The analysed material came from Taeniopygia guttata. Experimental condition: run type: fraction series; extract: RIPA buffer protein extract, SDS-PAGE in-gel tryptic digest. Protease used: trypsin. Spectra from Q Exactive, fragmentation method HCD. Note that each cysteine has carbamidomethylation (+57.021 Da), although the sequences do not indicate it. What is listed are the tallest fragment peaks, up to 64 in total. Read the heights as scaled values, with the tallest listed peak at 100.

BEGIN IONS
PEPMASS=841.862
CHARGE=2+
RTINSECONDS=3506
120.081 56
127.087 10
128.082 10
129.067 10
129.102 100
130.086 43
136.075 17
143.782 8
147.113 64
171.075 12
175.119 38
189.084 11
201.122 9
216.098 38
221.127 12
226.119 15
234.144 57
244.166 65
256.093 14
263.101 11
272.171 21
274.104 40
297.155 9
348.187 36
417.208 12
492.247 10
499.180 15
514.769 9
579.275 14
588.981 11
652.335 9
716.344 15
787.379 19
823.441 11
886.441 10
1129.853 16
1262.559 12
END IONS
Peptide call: GDTFSCEVAHSTM[+15.9949]PK, probability 99%
Modified residues: oxidation on M13; Theoretical neutral mass: 1681.7076 Da; Intensity explained: 53%; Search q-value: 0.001
Explained peaks: 120.081 imm F; 129.102 y1-H2O; 130.086 y1-NH3; 147.113 y1; 244.166 y2; 256.093 b3-H2O; 274.104 b3; 492.247 y4; 579.275 y5; 716.344 y6; 787.379 y7; 886.441 y8; 1262.559 y11